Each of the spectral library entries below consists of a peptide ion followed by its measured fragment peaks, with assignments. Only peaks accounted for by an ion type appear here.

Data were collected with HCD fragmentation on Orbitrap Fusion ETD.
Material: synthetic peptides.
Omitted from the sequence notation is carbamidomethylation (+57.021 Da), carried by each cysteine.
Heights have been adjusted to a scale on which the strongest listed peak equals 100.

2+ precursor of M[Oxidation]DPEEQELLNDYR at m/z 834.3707
175.120 12 y1
199.073 11 b2-CH4SO
199.109 18 internal-PE-CO
227.104 32 internal-PE
235.076 3 a2
240.100 3 internal-EQ-H2O
245.060 5 b2-H2O
258.109 4 internal-EQ
263.071 32 b2
296.127 4 b3-CH4SO
321.157 3 y2-NH3
338.141 4 internal-PEE-H2O
338.184 100 y2
356.147 30 internal-PEE
360.125 6 b3
369.143 5 internal-EEQ-H2O
387.153 3 internal-EEQ
425.167 4 b4-CH4SO
453.213 10 y3
471.172 4 internal-DPEE
484.207 13 internal-PEEQ
489.167 9 b4
550.228 4 y4-NH3
567.255 32 y4
613.246 10 internal-PEEQE
618.211 7 b5
663.313 3 y5-NH3
680.340 40 y5
694.332 11 y11-H2O^2
694.831 11 y11-NH3^2
703.338 34 y11^2
726.330 6 internal-PEEQEL
746.267 4 b6
793.427 38 y6
875.317 4 b7
904.455 4 y7-H2O
905.447 3 y7-NH3
922.469 40 y7
1032.517 5 y8-H2O
1033.502 12 y8-NH3
1050.527 42 y8
1161.560 7 y9-H2O
1179.571 40 y9
1290.599 6 y10-H2O
1308.614 18 y10
1388.645 4 y11-NH3
1405.667 43 y11
Assignment confidence: 99%

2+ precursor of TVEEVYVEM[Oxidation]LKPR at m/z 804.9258
136.077 10 Imm-Y
173.130 100 a2
175.120 12 y1
183.114 4 b2-H2O
201.125 59 b2
229.119 8 internal-VE
231.099 4 internal-EE-CO
235.146 9 internal-VY-CO
241.083 9 internal-EE-H2O
259.094 35 internal-EE
263.141 6 internal-VY
272.173 45 y2
312.157 11 b3-H2O
330.169 27 b3
340.154 8 internal-VEE-H2O
358.164 21 internal-VEE
400.271 15 y3
431.214 7 a4
441.200 10 b4-H2O
457.234 4 internal-VEEV
459.211 43 b4
494.289 4 y8-CH4SO^2
513.356 10 y4
521.233 5 internal-EEVY
526.290 7 y8^2
530.282 5 a5
540.271 8 b5-H2O
558.281 11 b5
575.825 5 y9^2
596.391 10 y5-CH4SO
640.346 8 y10^2
660.393 12 y5
672.867 7 y11-CH4SO^2
673.365 9 y11-CH4SO^2 M+1
695.864 5 y11-H2O^2
703.340 4 b6-H2O
704.864 14 y11^2
705.367 16 y11^2 M+1
721.348 6 b6
725.436 23 y6-CH4SO
754.412 4 y12^2
772.926 15 prec-CH4SO^2
773.427 18 prec-CH4SO^2 M+1
789.433 29 y6
796.403 4 prec-NH3^2
824.505 23 y7-CH4SO
888.504 30 y7
987.569 56 y8-CH4SO
1051.569 64 y8
1086.637 19 y9-CH4SO
1150.640 19 y9
1215.681 12 y10-CH4SO
1279.684 11 y10
1344.722 17 y11-CH4SO
1408.732 19 y11
Assignment confidence: 99%

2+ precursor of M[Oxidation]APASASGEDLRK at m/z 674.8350
129.103 2 y1-H2O
141.103 6 internal-AP-CO
147.114 2 y1
155.082 2 b2-CH4SO
169.098 8 internal-AP
191.086 40 a2
219.081 20 b2
238.121 3 internal-PAS-H2O
252.135 3 b3-CH4SO
256.131 7 internal-PAS
303.216 2 y2
316.134 4 b3
327.169 4 internal-APAS
359.177 2 a4
387.173 4 b4
414.202 2 internal-PASAS
416.301 19 y3
472.748 2 y9-H2O^2
474.208 1 b5
481.751 6 y9^2
517.269 4 y10^2
527.232 2 b6-H2O
531.331 3 y4
545.243 1 b6
556.793 10 y11-H2O^2
565.797 100 y11^2
601.317 5 y12^2
642.834 17 prec-CH4SO^2
660.372 2 y5
665.823 3 prec-H2O^2
717.394 9 y6
804.427 20 y7
875.465 15 y8
944.492 3 y9-H2O
945.474 2 y9-NH3
962.497 28 y9
1033.533 12 y10
1112.583 3 y11-H2O
1113.566 2 y11-NH3
1130.587 60 y11
1201.624 3 y12
Assignment confidence: 99%

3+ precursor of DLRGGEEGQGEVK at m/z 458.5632
101.072 8 Imm-Q
102.056 48 Imm-E
129.103 22 y1-H2O
130.087 20 y1-NH3
147.114 45 y1
169.062 13 internal-GE-H2O
186.089 19 internal-GQ
187.073 16 internal-GE
201.125 62 a2
228.172 6 y2-H2O
229.119 8 b2
246.183 63 y2
271.652 7 y5-H2O^2
286.142 5 internal-GEV
297.119 12 internal-EGQ-H2O
300.658 17 y6-NH3^2
314.658 5 b6^2
315.132 6 internal-EGQ
357.217 8 y3-H2O
372.153 6 internal-EGQG
375.227 5 y3
384.238 6 internal-LRGG
385.222 17 b3
400.196 16 internal-RGGE
432.248 91 y4
442.242 5 b4
471.277 7 a5
499.266 33 b5
542.297 6 y5-H2O
543.281 31 y5-NH3
560.308 16 y5
564.279 9 y11-H2O^2
573.285 11 y11^2
600.311 39 a6
610.297 5 b6-H2O
617.329 61 y6
628.309 100 b6
728.363 9 y7-H2O
729.358 17 a7
746.373 11 y7
757.352 26 b7
814.375 16 b8
Assignment confidence: 99%

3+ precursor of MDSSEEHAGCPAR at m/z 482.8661
102.056 6 Imm-E
104.054 79 Imm-M
110.072 23 Imm-H
157.062 4 internal-SS-H2O
175.072 7 internal-SS
175.120 19 y1
199.073 4 internal-SE-H2O
203.068 6 internal-DS
209.106 5 internal-HA
217.083 6 internal-SE
219.081 23 a2
247.076 29 b2
249.100 5 internal-EH-H2O
267.108 7 internal-EH
326.185 11 y3-NH3
343.211 30 y3
384.685 48 y7^2
440.202 12 y8-H2O^2
449.206 13 y8^2
467.198 4 internal-EEHA
503.242 10 y4
504.724 12 y9-H2O^2
513.729 11 y9^2
557.245 30 y10^2
560.265 82 y5
591.755 14 y11-H2O^2
600.761 79 y11^2
631.303 96 y6
649.269 31 y12-H2O^2
658.274 100 y12^2
768.362 47 y7
897.406 17 y8
1026.452 7 y9
Assignment confidence: 99%

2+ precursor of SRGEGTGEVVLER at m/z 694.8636
102.056 4 Imm-E
158.093 8 y1-NH3
175.120 100 y1
187.072 12 internal-GE
227.117 41 b2-NH3
243.136 10 internal-LE
244.095 4 internal-GEG
244.142 27 b2
284.135 10 b3-NH3
287.137 11 y2-NH3
304.164 13 y2
400.221 13 y3-NH3
413.177 7 b4-NH3
417.249 14 y3
430.208 21 b4
437.208 15 b9^2
516.317 12 y4
615.387 29 y5
642.831 13 y12-NH3^2
685.860 30 prec-H2O^2
686.361 41 prec-H2O^2 M+1
686.854 20 prec-H2O^2 M+2
774.346 41 b8
801.454 25 y7
845.415 7 a9
873.413 29 b9
902.501 10 y8
944.479 12 a10
959.524 37 y9
972.483 38 b10
1057.559 6 a11
1085.573 13 b11
1086.562 9 b11 M+1
1145.585 52 y11
1186.608 19 a12
1214.612 31 b12
Assignment confidence: 99%